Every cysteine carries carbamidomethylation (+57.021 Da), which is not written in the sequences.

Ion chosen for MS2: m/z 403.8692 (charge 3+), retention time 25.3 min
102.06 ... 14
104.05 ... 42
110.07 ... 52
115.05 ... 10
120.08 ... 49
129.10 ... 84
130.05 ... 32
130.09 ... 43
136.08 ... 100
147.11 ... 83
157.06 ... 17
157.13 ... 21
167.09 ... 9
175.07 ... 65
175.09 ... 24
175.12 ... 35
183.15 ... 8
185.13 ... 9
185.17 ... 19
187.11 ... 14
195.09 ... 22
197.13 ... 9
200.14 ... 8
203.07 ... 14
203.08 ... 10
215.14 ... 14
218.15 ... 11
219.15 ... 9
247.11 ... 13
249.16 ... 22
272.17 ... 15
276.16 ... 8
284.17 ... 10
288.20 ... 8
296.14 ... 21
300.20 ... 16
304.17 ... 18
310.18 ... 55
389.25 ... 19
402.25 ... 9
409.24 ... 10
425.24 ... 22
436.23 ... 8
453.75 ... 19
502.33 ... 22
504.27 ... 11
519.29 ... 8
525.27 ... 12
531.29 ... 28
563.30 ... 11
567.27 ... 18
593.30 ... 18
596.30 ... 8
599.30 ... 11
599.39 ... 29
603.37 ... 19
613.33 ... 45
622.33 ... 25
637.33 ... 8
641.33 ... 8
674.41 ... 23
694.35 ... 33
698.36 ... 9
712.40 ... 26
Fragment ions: y1 at 147.11, y2 at 310.18, y3 at 409.24, y5 at 613.33, y6 at 712.40, y7++ at 425.24, y8++ at 453.75, y9++ at 504.27, b2 at 203.07, y1-H2O at 129.10, y1-NH3 at 130.09, y5-NH3 at 596.30, a2 at 175.07, internal-GH-CO at 167.09, internal-GH at 195.09, internal-TGH at 296.14, internal-VGF at 304.17, immonium H at 110.07, immonium F at 120.08, immonium Y at 136.08
Best match: DSTGHVGFVYK
Confidence: 99%
Could also be: none
Chemical formula: C55H80N14O17
Bonds covered: 8 of 10
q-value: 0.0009
From protein: Syntenin-1-like (LOC116303745, A0A6P8IQJ3)
Location: 209-219
Residues the ladder does not order: D1-S2, G7-F8

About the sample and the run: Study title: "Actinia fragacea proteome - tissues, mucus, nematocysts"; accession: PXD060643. Sample: Actinia fragacea. Digestion protease: trypsin. Acquisition: HCD on Q Exactive HF.